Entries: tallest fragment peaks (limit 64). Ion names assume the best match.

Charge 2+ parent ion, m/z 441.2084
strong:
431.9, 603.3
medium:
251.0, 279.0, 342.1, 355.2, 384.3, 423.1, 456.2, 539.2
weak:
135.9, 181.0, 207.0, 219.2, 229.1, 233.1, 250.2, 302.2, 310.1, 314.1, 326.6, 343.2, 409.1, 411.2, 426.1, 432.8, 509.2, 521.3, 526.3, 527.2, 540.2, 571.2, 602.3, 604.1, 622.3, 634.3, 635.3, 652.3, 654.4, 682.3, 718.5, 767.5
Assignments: 431.9 is parent-H2O²⁺, 603.3 is y5, 279.0 is b2, 456.2 is y4, 355.2 is y3, 251.0 is a2, 409.1 is b3-NH3, 426.1 is b3, 527.2 is b4, 604.1 is y5 M+1, 509.2 is b4-H2O, 181.0 is y1
Possible sequences:
  YDFTSSR(+6) [firm, 99%]
Modifications: a heavy SILAC label on R7
Formula: C32[13C]6H54N10O14
Monoisotopic mass: 880.4022 Da
Mass error: +0.0 ppm
Share of listed intensity explained: 65%
Bond coverage: 4 of 6
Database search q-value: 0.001
Taxon: Homo sapiens

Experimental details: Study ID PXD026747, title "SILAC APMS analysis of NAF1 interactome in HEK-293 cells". Source species: Homo sapiens. SILAC (light/medium/heavy) GFP-Trap IP, SDS-PAGE, ten gel slices, in-gel trypsin digestion, nanoLC on LTQ Orbitrap Elite, CID in ion trap. Sample details: strain: Flp-In T-REx 293; material: cells; time: 3 h induction. Protein digestion was performed with trypsin. MS used: LTQ Orbitrap Elite. Expect fragment mass errors of up to 0.5 m/z.